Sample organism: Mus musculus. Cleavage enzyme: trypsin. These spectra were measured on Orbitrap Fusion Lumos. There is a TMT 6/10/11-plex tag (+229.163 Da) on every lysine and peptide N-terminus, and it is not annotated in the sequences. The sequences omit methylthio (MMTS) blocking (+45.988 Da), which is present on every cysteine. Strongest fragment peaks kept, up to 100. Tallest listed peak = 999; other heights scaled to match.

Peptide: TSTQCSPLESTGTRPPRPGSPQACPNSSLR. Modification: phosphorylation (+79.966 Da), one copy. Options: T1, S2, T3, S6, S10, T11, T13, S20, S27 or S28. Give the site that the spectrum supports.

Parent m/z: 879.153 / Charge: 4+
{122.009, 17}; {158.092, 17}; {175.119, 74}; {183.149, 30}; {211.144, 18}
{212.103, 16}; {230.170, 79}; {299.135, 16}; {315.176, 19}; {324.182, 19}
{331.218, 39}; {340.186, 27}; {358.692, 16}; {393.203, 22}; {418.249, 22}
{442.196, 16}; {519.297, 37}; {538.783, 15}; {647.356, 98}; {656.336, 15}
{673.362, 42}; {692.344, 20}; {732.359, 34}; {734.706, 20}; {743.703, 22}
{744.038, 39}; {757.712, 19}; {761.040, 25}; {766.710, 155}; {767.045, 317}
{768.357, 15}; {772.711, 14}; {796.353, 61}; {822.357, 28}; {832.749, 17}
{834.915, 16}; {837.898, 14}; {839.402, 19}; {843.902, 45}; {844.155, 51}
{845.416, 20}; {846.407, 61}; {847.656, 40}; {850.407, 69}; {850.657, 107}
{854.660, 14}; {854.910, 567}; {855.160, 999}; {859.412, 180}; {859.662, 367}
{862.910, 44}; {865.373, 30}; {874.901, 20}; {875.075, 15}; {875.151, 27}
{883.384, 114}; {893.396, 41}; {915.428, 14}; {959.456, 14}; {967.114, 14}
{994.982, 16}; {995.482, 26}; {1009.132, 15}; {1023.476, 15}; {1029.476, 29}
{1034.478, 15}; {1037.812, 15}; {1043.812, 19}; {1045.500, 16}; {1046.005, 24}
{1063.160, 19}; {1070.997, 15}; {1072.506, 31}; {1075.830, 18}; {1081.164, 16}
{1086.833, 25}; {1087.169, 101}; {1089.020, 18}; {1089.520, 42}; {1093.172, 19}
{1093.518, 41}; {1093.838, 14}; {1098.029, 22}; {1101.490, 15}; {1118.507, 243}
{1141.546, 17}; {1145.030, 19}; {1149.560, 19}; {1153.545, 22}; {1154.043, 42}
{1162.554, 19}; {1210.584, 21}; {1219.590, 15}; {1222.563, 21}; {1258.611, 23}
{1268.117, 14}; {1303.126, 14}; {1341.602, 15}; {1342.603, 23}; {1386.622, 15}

The location is S20: TSTQCSPLESTGTRPPRPGS[Phospho]PQACPNSSLR. The ions b17+++ at 692.344, b19+++ at 743.703 and b14++ at 862.910 fit S20 and not T13. Ion(s) y6 at 673.362, y8 at 893.396 and y10 at 1118.507: match for S20, no match for S27. y6 at 673.362, y8 at 893.396 and y10 at 1118.507: consistent with S20, not with S28.

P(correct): 98%
Ion assignments: 1118.507 is y10, 883.384 is b6, 647.356 is b4, 230.170 is tag ion, 175.119 is y1, 846.407 is y16-H3PO4++, 796.353 is b5, 862.910 is b14++, 673.362 is y6, 1093.518 is b8, 893.396 is y8, 744.038 is b19+++ M+1, 331.218 is b1, 519.297 is b3, 865.373 is b6-H2O, 822.357 is y7, 340.186 is int(PLE), 875.151 is precursor-NH3++++ M+1, 1342.603 is y13-H3PO4 M+1, 743.703 is b19+++, 418.249 is b2, 1222.563 is b9, 692.344 is b17+++, 874.901 is precursor-NH3++++, 315.176 is int(GTR), 1149.560 is b20-H3PO4++, 158.092 is y1-NH3, 299.135 is int(PNS), 1101.490 is y10-NH3, 656.336 is y6-NH3, 768.357 is a5, 1341.602 is y13-H3PO4, 854.660 is precursor-H3PO4++++